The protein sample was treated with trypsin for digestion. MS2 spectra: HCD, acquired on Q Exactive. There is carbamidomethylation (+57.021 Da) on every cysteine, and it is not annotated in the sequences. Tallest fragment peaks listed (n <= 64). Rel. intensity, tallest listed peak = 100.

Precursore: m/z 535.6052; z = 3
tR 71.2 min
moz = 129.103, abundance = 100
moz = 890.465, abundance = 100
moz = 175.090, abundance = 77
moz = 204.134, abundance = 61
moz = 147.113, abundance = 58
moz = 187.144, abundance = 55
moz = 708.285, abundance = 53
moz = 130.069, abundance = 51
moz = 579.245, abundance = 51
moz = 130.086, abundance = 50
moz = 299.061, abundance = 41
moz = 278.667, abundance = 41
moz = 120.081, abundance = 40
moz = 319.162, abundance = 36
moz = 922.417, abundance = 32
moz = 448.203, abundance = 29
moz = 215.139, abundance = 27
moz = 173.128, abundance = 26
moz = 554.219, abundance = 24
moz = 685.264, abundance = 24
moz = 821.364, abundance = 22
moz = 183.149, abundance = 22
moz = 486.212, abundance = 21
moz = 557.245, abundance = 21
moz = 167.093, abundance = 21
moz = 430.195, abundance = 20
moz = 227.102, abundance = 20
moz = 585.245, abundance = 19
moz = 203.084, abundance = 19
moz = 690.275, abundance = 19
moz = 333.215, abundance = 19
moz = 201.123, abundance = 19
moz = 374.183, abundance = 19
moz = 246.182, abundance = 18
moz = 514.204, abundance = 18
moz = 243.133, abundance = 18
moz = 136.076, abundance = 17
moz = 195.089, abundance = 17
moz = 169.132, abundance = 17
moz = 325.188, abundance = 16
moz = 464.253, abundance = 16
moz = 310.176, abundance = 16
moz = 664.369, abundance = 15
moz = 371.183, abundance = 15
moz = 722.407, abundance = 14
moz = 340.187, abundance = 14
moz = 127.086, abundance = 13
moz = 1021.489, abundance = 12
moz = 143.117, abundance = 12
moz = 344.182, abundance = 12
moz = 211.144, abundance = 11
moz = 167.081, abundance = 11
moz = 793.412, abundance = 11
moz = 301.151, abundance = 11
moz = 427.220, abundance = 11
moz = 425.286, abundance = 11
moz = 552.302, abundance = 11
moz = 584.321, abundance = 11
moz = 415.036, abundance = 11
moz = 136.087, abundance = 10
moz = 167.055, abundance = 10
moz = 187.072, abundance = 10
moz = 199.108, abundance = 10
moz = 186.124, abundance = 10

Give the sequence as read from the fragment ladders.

The 3+ precursor at m/z 535.6052 corresponds to a neutral mass of 1603.794 Da.

y series read C-terminus first; origin at water plus a proton (19.018):
y1 147.113: +128.095 = K
y2 204.134: +57.021 = G
y3 319.162: +115.028 = a gap consistent with D
y4 448.203: +129.041 = E
y5 579.245: +131.042 = M
y6 708.285: +129.040 = E
y7 821.364: +113.079 = L/I
y8 922.417: +101.053 = T
y9 1021.489: +99.072 = V
MH+ - last y ion: 583.31 = unidentified residues

b series read N-terminus first; origin at a proton (1.007):
b 374.183: +373.176 = unidentified residues
b 584.321: +210.138 = a mass that would fit L/I + P

What the steps support is [373.176 Da][210.138 Da]VTLEME[115.028 Da]GK; they leave the rest open. L is written for L/I.

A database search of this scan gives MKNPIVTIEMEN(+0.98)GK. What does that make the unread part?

The gap of 373.176 is MKN, calculated 373.178.
The gap of 210.138 is PI, calculated 210.137.
The gap of 115.028 is N(+0.98), calculated 115.027.
Peptide mass: 1603.795 Da (calculated).

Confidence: 99%
Fragment matches:
- y1-H2O, 129.103
- y1-NH3, 130.086
- y1, 147.113
- y2-H2O, 186.124
- y2, 204.134
- y3-H2O, 301.151
- y3, 319.162
- internal-NPI, 325.188
- internal-TIE, 344.182
- b3, 374.183
- y4-H2O, 430.195
- y4, 448.203
- y5, 579.245
- b5, 584.321
- y6-H2O, 690.275
- y6, 708.285
- y7, 821.364
- y8, 922.417
- y9, 1021.489